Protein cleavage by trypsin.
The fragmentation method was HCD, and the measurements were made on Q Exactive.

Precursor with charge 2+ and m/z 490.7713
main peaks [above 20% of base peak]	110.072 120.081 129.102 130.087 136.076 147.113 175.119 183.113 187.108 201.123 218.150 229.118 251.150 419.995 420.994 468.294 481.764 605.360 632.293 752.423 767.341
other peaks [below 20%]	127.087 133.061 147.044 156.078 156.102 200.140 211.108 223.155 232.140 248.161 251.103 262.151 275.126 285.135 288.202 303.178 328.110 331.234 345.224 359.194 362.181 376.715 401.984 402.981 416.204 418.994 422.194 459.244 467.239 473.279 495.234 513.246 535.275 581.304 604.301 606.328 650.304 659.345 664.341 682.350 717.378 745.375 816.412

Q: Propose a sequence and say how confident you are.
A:
1) EVFHHLAK, 0.99

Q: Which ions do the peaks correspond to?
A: 110.072 (Imm-H), 120.081 (Imm-F), 129.102 (y1-H2O), 130.087 (y1-NH3), 147.113 (y1), 200.140 (y2-H2O), 201.123 (a2), 211.108 (b2-H2O), 218.150 (y2), 223.155 (internal-HL-CO), 229.118 (b2), 251.150 (internal-HL), 275.126 (internal-HH), 285.135 (internal-FH), 303.178 (y5^2), 331.234 (y3), 376.715 (y6^2), 422.194 (internal-FHH), 459.244 (internal-HHLA), 468.294 (y4), 481.764 (parent-H2O^2), 495.234 (b4-H2O), 513.246 (b4), 535.275 (internal-FHHL), 632.293 (b5-H2O), 650.304 (b5), 745.375 (b6-H2O), 752.423 (y6), 816.412 (b7-H2O)

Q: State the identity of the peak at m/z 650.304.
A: m/z 650.304 is assigned as b5, that is, the first 5 residues (EVFHH), charge 1+.